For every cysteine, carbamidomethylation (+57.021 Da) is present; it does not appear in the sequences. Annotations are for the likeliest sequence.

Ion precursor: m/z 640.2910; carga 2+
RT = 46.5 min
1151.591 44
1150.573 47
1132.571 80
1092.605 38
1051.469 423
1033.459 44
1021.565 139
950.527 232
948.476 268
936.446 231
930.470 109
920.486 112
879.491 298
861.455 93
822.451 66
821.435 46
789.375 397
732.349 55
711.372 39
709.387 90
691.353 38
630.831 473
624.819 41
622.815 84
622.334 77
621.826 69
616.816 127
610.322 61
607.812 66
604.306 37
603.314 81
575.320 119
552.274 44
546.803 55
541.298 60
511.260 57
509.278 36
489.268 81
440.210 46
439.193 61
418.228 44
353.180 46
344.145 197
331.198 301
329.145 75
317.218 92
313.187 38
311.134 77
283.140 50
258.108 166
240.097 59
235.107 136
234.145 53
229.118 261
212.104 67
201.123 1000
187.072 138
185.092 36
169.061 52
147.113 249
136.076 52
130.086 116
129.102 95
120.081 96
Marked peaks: 147.113 -> y(1)+, 317.218 -> y(3)+, 489.268 -> y(5)+, 603.314 -> y(6)+, 732.349 -> y(7)+, 789.375 -> y(8)+, 936.446 -> y(9)+, 1051.469 -> y(10)+, 229.118 -> b(2)+, 344.145 -> b(3)+, 129.102 -> y(1)-H2O+, 130.086 -> y(1)-NH3+, 1033.459 -> y(10)-H2O+, 201.123 -> a(2)+, 169.061 -> int. GE-H2O, 187.072 -> int. GE, 120.081 -> F immonium
Possible identities:
- DIDFGENGDGIK (0.99)
Modifications: none
Elemental formula: C54H82N14O22
Calculated mass: 1278.5728 Da
Precursor error: -4.2 ppm
Bond coverage: 8 of 11
Protein's organism: Aspergillus oryzae
Precursor neutral mass: 1278.567 Da
Stretches of unproven order: D1-I2, G8-D9, G10-I11

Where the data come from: Species listed for the study: Lathyrus oleraceus and Aspergillus oryzae RIB40. Sample details: material: aqueous extract of colonized pea; time: 7 days; medium: whole yellow pea (solid-state fermentation). Proteolysis: trypsin. Data were collected on Orbitrap Exploris 480.